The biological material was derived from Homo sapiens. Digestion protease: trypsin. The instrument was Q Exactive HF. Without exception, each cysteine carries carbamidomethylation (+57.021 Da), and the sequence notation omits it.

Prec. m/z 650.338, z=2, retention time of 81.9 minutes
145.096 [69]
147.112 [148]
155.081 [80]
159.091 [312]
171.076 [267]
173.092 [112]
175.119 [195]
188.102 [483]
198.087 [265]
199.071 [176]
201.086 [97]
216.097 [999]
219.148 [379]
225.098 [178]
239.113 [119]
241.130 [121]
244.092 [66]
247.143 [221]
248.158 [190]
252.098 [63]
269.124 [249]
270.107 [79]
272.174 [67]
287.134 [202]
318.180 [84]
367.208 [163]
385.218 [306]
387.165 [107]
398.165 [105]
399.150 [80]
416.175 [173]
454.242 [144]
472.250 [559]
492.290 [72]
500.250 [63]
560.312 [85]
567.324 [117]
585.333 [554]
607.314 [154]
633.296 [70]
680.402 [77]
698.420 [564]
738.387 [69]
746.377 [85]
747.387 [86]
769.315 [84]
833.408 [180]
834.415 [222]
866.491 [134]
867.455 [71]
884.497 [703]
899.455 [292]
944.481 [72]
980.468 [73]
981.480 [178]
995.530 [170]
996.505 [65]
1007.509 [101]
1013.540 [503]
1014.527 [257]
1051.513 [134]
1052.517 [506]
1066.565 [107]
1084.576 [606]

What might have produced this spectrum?
NTAEWLLSHTK
Chance of being right: 0.99

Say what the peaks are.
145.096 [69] int(TA-CO)
147.112 [148] y1
155.081 [80] int(TA-H2O)
159.091 [312] imm W
171.076 [267] n/a
173.092 [112] int(TA)
175.119 [195] n/a
188.102 [483] a2
198.087 [265] b2-H2O
199.071 [176] b2-NH3
201.086 [97] int(AE)
216.097 [999] b2
219.148 [379] n/a
225.098 [178] int(SH)
239.113 [119] int(HT)
241.130 [121] n/a
244.092 [66] n/a
247.143 [221] n/a
248.158 [190] y2
252.098 [63] n/a
269.124 [249] b3-H2O
270.107 [79] b3-NH3
272.174 [67] n/a
287.134 [202] b3
318.180 [84] n/a
367.208 [163] y3-H2O
385.218 [306] y3
387.165 [107] int(AEW)
398.165 [105] b4-H2O
399.150 [80] b4-NH3
416.175 [173] b4
454.242 [144] y4-H2O
472.250 [559] y4
492.290 [72] n/a
500.250 [63] int(AEWL)
560.312 [85] n/a
567.324 [117] y5-H2O
585.333 [554] y5
607.314 [154] n/a
633.296 [70] n/a
680.402 [77] y6-H2O
698.420 [564] y6
738.387 [69] n/a
746.377 [85] n/a
747.387 [86] n/a
769.315 [84] n/a
833.408 [180] n/a
834.415 [222] n/a
866.491 [134] y7-H2O
867.455 [71] n/a
884.497 [703] y7
899.455 [292] n/a
944.481 [72] n/a
980.468 [73] n/a
981.480 [178] n/a
995.530 [170] y8-H2O
996.505 [65] y8-NH3
1007.509 [101] n/a
1013.540 [503] y8
1014.527 [257] n/a
1051.513 [134] n/a
1052.517 [506] b9
1066.565 [107] y9-H2O
1084.576 [606] y9